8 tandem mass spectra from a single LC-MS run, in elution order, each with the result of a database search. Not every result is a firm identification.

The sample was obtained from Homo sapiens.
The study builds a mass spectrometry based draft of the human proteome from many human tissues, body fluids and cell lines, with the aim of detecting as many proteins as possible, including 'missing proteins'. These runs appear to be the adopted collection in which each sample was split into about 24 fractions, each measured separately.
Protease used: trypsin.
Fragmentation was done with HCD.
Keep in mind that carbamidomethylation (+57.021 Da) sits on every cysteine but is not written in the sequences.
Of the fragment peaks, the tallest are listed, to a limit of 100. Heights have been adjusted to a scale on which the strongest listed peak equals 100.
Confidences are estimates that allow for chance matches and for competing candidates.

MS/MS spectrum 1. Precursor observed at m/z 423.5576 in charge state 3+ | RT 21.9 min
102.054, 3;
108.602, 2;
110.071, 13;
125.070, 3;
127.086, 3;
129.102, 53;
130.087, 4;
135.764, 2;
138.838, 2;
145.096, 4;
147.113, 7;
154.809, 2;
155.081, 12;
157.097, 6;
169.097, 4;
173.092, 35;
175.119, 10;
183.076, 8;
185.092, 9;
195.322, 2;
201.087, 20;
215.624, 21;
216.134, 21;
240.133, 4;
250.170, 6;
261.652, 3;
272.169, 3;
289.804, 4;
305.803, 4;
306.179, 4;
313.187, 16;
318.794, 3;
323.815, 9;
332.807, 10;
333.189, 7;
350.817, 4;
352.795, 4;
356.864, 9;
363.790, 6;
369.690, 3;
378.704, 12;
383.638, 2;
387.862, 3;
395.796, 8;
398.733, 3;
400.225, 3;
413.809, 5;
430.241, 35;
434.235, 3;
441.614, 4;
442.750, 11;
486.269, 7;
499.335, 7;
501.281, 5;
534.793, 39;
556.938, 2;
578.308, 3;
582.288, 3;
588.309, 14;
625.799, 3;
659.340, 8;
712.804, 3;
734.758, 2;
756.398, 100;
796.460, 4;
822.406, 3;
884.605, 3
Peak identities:
157.10: internal-SP-CO
169.10: internal-PA
173.09: a2
175.12: y1
183.08: b2-H2O
185.09: internal-SP
201.09: b2
215.62: y4 2+
216.13: internal-SK
240.13: internal-APA
313.19: internal-PSK
333.19: y3
356.86: y11 3+
378.70: y8 2+
430.24: y4
434.24: y9-NH3 2+
442.75: y9 2+
486.27: y10 2+
501.28: y5
534.79: y11 2+
578.31: y12 2+
588.31: y6
659.34: y7
756.40: y8
822.41: b9-NH3
Top candidate: (ac)-ASPSKPASAPASR - near certain, 99%
Error: -0.9 ppm | Intensity explained: 64% | Measured neutral mass: 1267.651 Da

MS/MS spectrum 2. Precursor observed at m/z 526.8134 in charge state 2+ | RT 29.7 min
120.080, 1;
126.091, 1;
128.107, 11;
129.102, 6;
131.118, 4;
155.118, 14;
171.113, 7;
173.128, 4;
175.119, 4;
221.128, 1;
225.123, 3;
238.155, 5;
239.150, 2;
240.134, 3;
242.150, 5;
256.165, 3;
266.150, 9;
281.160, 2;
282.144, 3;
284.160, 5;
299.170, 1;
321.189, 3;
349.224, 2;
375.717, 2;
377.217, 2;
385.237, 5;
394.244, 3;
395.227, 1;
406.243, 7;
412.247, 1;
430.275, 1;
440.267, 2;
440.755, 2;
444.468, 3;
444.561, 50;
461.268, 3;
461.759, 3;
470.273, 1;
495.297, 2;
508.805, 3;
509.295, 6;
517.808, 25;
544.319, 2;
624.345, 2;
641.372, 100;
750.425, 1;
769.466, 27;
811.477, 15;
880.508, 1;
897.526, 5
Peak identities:
128.11: a1
175.12: y1
256.17: a2
266.15: b2-H2O
284.16: b2
321.19: y6 2+
385.24: y7 2+
394.24: b3-H2O
395.23: b3-NH3
430.28: y4
440.76: y8-NH3 2+
517.81: precursor-H2O 2+
544.32: y5
624.35: y6-NH3
641.37: y6
769.47: y7
897.53: y8
Top candidate: (ac)-LQKPNAAIR - near certain, 99%
Error: -1.5 ppm | Intensity explained: 56% | Measured neutral mass: 1051.612 Da

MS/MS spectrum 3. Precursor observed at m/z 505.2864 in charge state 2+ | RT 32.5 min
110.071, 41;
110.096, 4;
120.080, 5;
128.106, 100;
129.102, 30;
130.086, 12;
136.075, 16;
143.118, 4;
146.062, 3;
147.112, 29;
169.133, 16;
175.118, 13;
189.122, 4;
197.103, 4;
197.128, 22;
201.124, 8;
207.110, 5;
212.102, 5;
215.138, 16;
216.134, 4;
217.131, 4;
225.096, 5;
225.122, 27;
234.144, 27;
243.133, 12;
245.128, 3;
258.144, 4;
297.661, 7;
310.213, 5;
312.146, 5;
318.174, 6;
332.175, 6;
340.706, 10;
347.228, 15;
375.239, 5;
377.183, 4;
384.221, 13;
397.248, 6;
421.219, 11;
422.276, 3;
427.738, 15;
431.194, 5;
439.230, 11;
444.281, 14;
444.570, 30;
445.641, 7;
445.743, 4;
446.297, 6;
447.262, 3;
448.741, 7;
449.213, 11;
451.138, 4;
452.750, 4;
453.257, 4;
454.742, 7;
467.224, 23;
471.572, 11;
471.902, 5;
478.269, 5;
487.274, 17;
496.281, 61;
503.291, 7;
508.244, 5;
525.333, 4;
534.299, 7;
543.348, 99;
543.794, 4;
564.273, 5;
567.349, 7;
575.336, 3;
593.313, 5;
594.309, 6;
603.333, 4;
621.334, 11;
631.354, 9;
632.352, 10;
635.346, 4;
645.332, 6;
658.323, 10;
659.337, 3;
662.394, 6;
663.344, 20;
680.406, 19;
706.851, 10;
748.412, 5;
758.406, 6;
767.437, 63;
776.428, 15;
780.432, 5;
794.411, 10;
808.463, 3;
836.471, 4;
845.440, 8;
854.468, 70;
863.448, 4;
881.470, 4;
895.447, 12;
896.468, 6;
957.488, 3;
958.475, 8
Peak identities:
110.07: Imm-H
128.11: a1
129.10: y1-H2O
130.09: y1-NH3
147.11: y1
169.13: internal-PV-CO
197.10: internal-SH-CO
197.13: internal-PV
201.12: internal-LS
215.14: a2
216.13: y2-H2O
225.10: internal-SH
225.12: b2-H2O
234.14: y2
243.13: b2
310.21: internal-PVL
332.18: b6 2+
340.71: y6 2+
347.23: y3
384.22: y7 2+
421.22: internal-SHPV
427.74: y8 2+
439.23: a4
446.30: y4
449.21: b4-H2O
467.22: b4
496.28: precursor-H2O 2+
525.33: y5-H2O
543.35: y5
564.27: b5
635.35: a6
645.33: b6-H2O
662.39: y6-H2O
663.34: b6
680.41: y6
767.44: y7
776.43: b7
845.44: b8-H2O
854.47: y8
Top candidate: (ac)-LSSHPVLSK - near certain, 99%
Error: -2.1 ppm | Intensity explained: 68% | Measured neutral mass: 1008.558 Da

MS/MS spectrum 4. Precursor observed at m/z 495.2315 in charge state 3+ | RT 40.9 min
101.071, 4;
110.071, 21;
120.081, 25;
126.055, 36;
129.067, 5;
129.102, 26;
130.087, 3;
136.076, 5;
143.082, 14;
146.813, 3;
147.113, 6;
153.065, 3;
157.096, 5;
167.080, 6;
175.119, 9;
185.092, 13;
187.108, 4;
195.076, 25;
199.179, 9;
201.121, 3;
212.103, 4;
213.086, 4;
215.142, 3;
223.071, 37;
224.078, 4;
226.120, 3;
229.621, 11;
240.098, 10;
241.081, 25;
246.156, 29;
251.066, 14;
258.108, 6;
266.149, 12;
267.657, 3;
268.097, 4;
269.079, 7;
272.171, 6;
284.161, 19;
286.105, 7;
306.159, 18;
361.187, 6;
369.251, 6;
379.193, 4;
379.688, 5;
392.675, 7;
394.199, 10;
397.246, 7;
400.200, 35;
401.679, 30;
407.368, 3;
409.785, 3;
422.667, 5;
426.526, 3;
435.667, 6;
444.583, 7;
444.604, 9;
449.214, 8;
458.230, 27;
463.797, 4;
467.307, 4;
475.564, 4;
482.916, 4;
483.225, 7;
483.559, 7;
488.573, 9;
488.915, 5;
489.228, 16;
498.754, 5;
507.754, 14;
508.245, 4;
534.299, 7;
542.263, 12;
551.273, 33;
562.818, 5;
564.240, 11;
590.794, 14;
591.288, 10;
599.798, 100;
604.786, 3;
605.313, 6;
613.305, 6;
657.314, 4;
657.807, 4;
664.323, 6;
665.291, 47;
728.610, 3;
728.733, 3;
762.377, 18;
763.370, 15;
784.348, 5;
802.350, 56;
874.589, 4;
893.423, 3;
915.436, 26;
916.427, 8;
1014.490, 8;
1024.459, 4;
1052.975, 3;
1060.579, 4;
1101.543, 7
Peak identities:
101.07: Imm-Q
110.07: Imm-H
143.08: a1
157.10: internal-PS-CO
167.08: internal-PS-H2O
175.12: y1
185.09: internal-PS
187.11: internal-SV
213.09: internal-DP
258.11: a2
266.15: internal-PSV-H2O
268.10: b2-H2O
269.08: b2-NH3
284.16: internal-PSV
286.11: b2
306.16: y2
392.68: y6-H2O 2+
397.25: internal-PSVL
400.20: y10 3+
401.68: y6 2+
449.21: y7-H2O 2+
489.23: precursor-H2O 3+
498.75: y8-H2O 2+
507.75: y8 2+
542.26: y9-H2O 2+
551.27: y9 2+
564.24: y4
590.79: y10-H2O 2+
591.29: y10-NH3 2+
599.80: y10 2+
657.31: y11 2+
664.32: b6-H2O
665.29: y5
784.35: y6-H2O
802.35: y6
915.44: y7
1014.49: y8
1101.54: y9
Top candidate: (ac)-QDPSVLHTEEMR - near certain, 99%
Error: -3.1 ppm | Intensity explained: 53% | Measured neutral mass: 1482.673 Da

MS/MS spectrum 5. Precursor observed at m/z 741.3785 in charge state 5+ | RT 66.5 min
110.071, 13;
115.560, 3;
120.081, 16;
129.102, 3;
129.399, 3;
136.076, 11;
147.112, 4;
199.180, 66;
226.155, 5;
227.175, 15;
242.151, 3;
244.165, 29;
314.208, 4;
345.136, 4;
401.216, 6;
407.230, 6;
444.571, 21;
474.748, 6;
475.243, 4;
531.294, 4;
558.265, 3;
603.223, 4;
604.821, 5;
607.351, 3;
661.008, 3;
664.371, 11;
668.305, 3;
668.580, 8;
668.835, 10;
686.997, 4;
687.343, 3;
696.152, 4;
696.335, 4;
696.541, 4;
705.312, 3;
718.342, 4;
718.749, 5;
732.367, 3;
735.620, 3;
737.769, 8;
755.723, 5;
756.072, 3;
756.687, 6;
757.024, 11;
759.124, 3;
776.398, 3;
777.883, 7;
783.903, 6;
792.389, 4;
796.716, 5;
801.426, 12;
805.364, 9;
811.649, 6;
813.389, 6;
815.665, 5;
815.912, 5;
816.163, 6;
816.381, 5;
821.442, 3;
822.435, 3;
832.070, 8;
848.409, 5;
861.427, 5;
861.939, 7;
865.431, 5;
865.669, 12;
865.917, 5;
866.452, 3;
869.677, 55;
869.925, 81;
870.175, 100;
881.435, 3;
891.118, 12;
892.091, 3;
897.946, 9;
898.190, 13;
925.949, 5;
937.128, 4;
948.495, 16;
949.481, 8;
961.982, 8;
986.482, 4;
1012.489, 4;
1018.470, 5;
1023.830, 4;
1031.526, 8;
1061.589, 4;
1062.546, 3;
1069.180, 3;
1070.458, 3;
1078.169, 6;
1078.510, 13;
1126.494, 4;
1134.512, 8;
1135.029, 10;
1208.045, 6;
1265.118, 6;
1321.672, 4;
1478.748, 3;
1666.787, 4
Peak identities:
110.07: Imm-H
120.08: Imm-F
129.10: y1-H2O
136.08: Imm-Y
147.11: y1
199.18: a2
226.16: y2-H2O
227.18: b2
244.17: y2
314.21: b3
401.22: y7 2+
407.23: y3
474.75: y8 2+
531.29: y9 2+
604.82: y10 2+
607.35: y5
661.01: b18 3+
664.37: y6
687.00: y18 3+
737.77: precursor-NH3 5+
755.72: b21 3+
776.40: y13 2+
801.43: y7
822.44: b15 2+
832.07: b23 3+
861.43: y15 2+
891.12: y24 3+
925.95: y16 2+
948.50: y8
1031.53: b9
1061.59: y9
1321.67: b12-NH3
1478.75: b14-H2O
Top candidate: LISEQVSHHPPISAFHAEGLNNDFIFHGSIYPK picked at isotope +1 - very likely, 85%
Intensity explained: 34% | Measured neutral mass: 3701.856 Da (M+1 peak)

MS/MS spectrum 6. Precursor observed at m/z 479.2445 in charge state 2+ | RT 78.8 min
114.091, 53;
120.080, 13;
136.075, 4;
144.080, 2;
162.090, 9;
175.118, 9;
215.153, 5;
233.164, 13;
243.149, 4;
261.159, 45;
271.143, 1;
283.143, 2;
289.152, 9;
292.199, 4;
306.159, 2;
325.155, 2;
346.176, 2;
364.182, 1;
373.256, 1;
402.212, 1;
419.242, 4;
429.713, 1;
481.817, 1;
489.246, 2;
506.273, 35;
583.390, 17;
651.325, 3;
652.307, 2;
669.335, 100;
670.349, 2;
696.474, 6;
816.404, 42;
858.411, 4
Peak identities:
114.09: a1
120.08: Imm-F
136.08: Imm-Y
175.12: y1
261.16: a2
271.14: b2-H2O
289.15: b2
306.16: y2
346.18: internal-YSL-H2O
364.18: internal-YSL
402.21: y3-NH3
419.24: y3
489.25: y4-NH3
506.27: y4
651.33: y5-H2O
652.31: y5-NH3
669.34: y5
816.40: y6
Top candidate: (ac)-VFYSLMR - near certain, 99%
Error: -4.7 ppm | Intensity explained: 82% | Measured neutral mass: 956.474 Da

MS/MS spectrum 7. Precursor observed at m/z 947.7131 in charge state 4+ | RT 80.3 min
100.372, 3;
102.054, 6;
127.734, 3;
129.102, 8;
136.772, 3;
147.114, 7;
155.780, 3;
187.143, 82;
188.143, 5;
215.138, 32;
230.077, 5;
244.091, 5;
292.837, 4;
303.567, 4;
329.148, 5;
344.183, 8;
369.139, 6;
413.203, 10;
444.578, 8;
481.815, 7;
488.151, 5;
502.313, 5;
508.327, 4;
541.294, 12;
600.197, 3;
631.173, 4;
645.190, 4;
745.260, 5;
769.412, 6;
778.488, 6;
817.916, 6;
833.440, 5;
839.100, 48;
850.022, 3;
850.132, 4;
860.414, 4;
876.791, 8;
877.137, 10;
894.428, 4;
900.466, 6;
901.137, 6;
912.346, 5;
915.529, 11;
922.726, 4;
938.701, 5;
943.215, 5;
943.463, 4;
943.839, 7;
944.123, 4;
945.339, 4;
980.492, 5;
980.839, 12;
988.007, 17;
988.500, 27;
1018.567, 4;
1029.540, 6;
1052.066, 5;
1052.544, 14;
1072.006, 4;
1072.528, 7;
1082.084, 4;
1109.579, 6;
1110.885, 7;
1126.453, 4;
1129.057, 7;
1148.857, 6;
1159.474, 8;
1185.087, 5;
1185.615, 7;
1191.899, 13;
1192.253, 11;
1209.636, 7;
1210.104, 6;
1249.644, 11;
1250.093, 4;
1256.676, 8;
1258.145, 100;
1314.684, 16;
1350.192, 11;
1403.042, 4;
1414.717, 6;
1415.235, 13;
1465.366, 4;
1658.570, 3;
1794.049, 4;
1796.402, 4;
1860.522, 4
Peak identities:
102.05: Imm-E
129.10: y1-H2O
147.11: y1
187.14: y3 2+
215.14: b2
230.08: internal-ND
244.09: internal-EN
344.18: b3
413.20: internal-PSLD
502.31: y4
541.29: internal-PSLDK
817.92: y14 2+
839.10: y22 3+
876.79: y23 3+
900.47: y24 3+
915.53: y7
943.22: precursor-NH3 4+
943.46: precursor-NH3 4+ iso1
988.01: y17 2+
988.50: y17 2+ iso1
1052.07: y18 2+
1109.58: y19 2+
1159.47: b10
1209.64: y21 2+
1249.64: y22-NH3 2+
1256.68: y11
1258.15: y22 2+
1314.68: y23 2+
1350.19: y24 2+
1414.72: y25 2+
Top candidate: TLENDEEQEALPSLDKPGWYSQGNAVHLYELLK picked at isotope +1 - likely, 70%; TLEN(deam)DEEQEALPSLDKPGWYSQGNAVHLYELLK - long shot, 10%; TLENDEEQ(deam)EALPSLDKPGWYSQGNAVHLYELLK - long shot, 5%
Measured neutral mass: 3786.823 Da (M+1 peak)

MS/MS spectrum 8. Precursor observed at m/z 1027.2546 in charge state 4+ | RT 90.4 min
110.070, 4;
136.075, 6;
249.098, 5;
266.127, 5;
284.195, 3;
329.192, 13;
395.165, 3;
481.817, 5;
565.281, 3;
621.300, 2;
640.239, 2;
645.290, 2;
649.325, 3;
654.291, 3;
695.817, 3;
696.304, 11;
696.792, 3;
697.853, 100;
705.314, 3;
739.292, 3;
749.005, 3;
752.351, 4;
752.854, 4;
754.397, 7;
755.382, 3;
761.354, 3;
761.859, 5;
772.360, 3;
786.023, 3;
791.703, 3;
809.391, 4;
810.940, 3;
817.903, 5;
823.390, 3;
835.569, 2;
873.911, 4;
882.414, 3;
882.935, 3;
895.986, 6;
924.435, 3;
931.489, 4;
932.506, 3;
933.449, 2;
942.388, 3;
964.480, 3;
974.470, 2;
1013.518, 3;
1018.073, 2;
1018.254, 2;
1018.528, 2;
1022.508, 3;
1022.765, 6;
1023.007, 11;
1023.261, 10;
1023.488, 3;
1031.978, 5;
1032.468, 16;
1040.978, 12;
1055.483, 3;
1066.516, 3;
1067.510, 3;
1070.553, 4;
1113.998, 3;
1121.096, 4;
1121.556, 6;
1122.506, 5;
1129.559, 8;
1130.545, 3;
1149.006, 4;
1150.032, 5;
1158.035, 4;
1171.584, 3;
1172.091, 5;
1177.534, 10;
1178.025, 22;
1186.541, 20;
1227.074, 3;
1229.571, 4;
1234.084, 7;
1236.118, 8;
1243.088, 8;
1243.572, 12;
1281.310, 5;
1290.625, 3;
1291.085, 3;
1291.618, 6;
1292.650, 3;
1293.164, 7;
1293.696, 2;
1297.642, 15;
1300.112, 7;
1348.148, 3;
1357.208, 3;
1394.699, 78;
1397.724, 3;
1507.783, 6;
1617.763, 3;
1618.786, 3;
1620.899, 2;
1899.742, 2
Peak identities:
110.07: Imm-H
136.08: Imm-Y
249.10: b2-NH3
266.13: b2
284.20: internal-GLI
329.19: y3
395.17: b3
565.28: y10 2+
640.24: b5-NH3
645.29: b10-H2O 2+
649.33: y12 2+
654.29: b10 2+
695.82: b11-H2O 2+
696.30: b11-NH3 2+
697.85: y13 2+
739.29: b6-NH3
752.35: b12-H2O 2+
752.85: b12-NH3 2+
754.40: y14 2+
761.35: b12 2+
761.86: b12 2+ iso1
772.36: b19 3+
809.39: b13-NH3 2+
810.94: y15 2+
817.90: b13 2+
873.91: b14-NH3 2+
882.41: b14 2+
895.99: y17 2+
924.44: b15-NH3 2+
974.47: b16-H2O 2+
1022.51: precursor-H2O 4+
1022.77: precursor-NH3 4+
1023.01: precursor-NH3 4+ iso1
1023.26: precursor-NH3 4+ iso2
1031.98: b17-H2O 2+
1032.47: b17-NH3 2+
1040.98: b17 2+
1055.48: b8
1070.55: y20 2+
1114.00: b18-NH3 2+
1121.10: y21 2+
1122.51: b18 2+
1129.56: y10
1158.04: b19 2+
1171.58: y22 2+
1172.09: y22 2+ iso1
1177.53: b20-H2O 2+
1178.03: b20-NH3 2+
1186.54: b20 2+
1234.08: b21-H2O 2+
1236.12: y23 2+
1243.09: b21 2+
1290.63: b22-H2O 2+
1292.65: y24 2+
1297.64: y12
1394.70: y13
1507.78: y14
1617.76: b13-NH3
1620.90: y15
Top candidate: QHEDFVWLHDTLIETTDYAGLIIPPAPTKPDFDGPR picked at isotope +1 - very likely, 90%
Intensity explained: 78% | Measured neutral mass: 4104.989 Da (M+1 peak)